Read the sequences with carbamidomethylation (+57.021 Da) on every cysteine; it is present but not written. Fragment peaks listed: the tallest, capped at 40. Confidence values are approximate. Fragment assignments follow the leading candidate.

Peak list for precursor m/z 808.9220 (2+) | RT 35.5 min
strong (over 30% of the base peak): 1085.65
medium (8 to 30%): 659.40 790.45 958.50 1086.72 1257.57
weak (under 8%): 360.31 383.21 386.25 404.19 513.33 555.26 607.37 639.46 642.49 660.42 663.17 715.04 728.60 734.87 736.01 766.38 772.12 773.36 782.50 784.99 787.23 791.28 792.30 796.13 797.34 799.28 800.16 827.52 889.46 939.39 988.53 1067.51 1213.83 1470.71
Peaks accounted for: y_3 360.31, b_4-H2O 386.25, b_4 404.19, y_11^2 607.37, y_6-NH3 642.49, y_6 659.40, y_6 13C 660.42, y_13^2 715.04, b_7 728.60, y_7-NH3 773.36, y_7 790.45, y_7 13C 791.28, p-H2O^2 800.16, b_8 827.52, y_8 889.46, b_9 958.50, y_9 988.53, y_10-H2O 1067.51, y_10 1085.65, y_10 13C 1086.72, y_11 1213.83, b_12 1257.57, b_14 1470.71
Top candidate: STSQKPVVMPSDNVK [0.99]
Chemical formula: C68H117N19O24S
Mass error: +3.4 ppm
Matched intensity: 79%
Bonds covered: 9 of 14
Protein match: RNA-binding protein SGN1 (SGN1, P40561)
Protein's organism: Saccharomyces cerevisiae
Observed mass: 1615.829 Da
Order not fixed by the main ion series: S1-T2, S3-Q4, P10-D12, N13-V14

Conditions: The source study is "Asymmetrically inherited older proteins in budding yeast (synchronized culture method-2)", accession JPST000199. The material is from Saccharomyces cerevisiae. Sample conditions: run type: fraction series; material: mother cells; time: one synchronized cell cycle from virgin G1 cells; fraction: 20. The digestion used trypsin. Instrument | LTQ Orbitrap. Fragment masses are of low resolution, good to about 0.5 m/z.